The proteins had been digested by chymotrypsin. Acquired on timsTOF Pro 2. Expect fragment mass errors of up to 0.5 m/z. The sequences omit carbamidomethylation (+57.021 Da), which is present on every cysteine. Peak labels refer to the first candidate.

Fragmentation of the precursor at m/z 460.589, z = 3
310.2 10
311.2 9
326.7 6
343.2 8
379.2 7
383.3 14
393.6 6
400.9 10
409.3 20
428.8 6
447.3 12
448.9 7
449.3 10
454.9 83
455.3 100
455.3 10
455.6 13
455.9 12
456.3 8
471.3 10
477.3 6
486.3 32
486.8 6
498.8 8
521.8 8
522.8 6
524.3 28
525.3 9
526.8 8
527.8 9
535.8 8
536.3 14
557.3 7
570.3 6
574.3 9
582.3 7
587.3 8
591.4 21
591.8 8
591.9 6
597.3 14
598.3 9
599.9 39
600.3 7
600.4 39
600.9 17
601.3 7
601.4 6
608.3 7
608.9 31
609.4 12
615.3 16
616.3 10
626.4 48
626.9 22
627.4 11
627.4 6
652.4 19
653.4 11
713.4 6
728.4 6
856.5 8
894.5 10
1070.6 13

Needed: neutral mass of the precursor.
1378.745 Da, the result of (m/z minus 1.00728) times 3.

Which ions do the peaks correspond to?
310.2 (y2 +KY), 409.3 (y3 +V), 524.3 (y4 +D), 652.4 (y5 +K), 326.7 (y5^2), 383.3 (y6^2 +I), 894.5 (y7 +E), 626.4 (y10^2 +NDK), 615.3 (b5), 728.4 (b6 +I), 856.5 (b7 +K), 428.8 (b7^2), 1070.6 (b9 +DV), 535.8 (b9^2), 599.9 (b10^2 +K), 597.3 (b5-H2O), 477.3 (b8-H2O^2), 526.8 (b9-H2O^2), 486.3 (b4 or b8^2), 454.9 (parent-H2O^3), 525.3 (y4 isotope), 653.4 (y5 isotope)

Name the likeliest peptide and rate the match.
KNDKEIKDVKY
Assignment confidence: secure

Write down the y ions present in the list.
y2, y3, y4, y5, y6, y7 and y10.

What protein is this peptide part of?
Cell adhesion molecule 2 (CADM2, Q8N3J6), residues 161 to 171.

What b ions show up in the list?
b5, b6, b7, b9 and b10.